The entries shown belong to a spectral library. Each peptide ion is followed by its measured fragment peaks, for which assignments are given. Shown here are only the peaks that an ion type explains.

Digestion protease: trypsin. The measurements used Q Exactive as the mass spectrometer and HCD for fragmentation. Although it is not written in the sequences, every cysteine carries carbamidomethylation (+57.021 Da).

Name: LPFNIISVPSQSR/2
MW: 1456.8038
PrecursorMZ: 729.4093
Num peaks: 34
101.0713 4 Imm-Q
120.0809 20 Imm-F
175.1187 12 y(1)
183.1490 17 a(2)
201.1232 4 internal IS
211.1438 22 b(2)
217.1336 9 internal PF-CO
228.1342 5 internal NI
245.1280 8 internal PF
262.1180 9 internal FN
262.1505 5 y(2)
358.2123 9 b(3)
359.1709 30 internal PFN
375.2004 4 internal FNI
444.2600 11 a(4)
455.2257 10 b(4)-NH3
472.2549 54 b(4)
477.2398 5 y(4)
557.3434 23 a(5)
568.3114 11 b(5)-NH3
574.2933 70 y(5)
585.3383 33 b(5)
664.3580 4 y(12)-NH3++
670.4255 4 a(6)
672.8663 13 y(12)++
673.3641 30 y(6)
681.4016 4 b(6)-NH3
698.4254 7 b(6)
720.8956 9 parent-NH3++
760.3935 86 y(7)
873.4778 100 y(8)
986.5632 23 y(9)
1100.6073 29 y(10)
1247.6770 21 y(11)
Chance of being right: 99%